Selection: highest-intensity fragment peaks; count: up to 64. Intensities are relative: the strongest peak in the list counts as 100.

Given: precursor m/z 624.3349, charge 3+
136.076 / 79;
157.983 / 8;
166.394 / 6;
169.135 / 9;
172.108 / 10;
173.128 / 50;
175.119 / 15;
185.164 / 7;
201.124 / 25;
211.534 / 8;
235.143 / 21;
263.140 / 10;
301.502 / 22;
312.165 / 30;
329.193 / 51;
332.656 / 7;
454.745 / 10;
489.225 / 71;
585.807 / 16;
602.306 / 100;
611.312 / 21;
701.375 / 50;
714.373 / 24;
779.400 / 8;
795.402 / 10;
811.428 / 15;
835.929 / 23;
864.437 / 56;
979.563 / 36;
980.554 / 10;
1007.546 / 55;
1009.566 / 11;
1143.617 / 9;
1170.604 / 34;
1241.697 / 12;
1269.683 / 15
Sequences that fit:
  SLIDREPPVYVIC[+57.0215]PGR (prob. 99%)
Molecular formula: C83H135N23O24S; Precursor mass error: +3.1 ppm; Share of listed intensity explained: 80%; Bond coverage: 11 of 15; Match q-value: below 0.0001; Source protein: Phenylalanine--tRNA ligase alpha subunit (pheS, A0ABY6I2P5); Location: 201-216; Taxon: Streptomyces peucetius; Observed mass: 1869.983 Da; Order taken from the database: S1-L2, D4-E6, P14-G15
Peak annotations:
y5	602.31
immonium Y	136.08
y4	489.23
y7	864.44
b9	1007.55
y3	329.19
a2	173.13
y6	701.38
b10	1170.60
y3-17	312.17
b2	201.12
b6	714.37
y14^2	835.93
VY-28 internal	235.14
b10^2	585.81
b11	1269.68
b7	811.43
y1	175.12
VY internal	263.14
b8^2	454.75
y13^2	779.40

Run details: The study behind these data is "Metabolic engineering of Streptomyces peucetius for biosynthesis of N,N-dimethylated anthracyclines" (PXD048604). The sample was prepared from Streptomyces peucetius subsp. caesius. The protease here was trypsin. The measurements used Q Exactive HF as the mass spectrometer and HCD for fragmentation.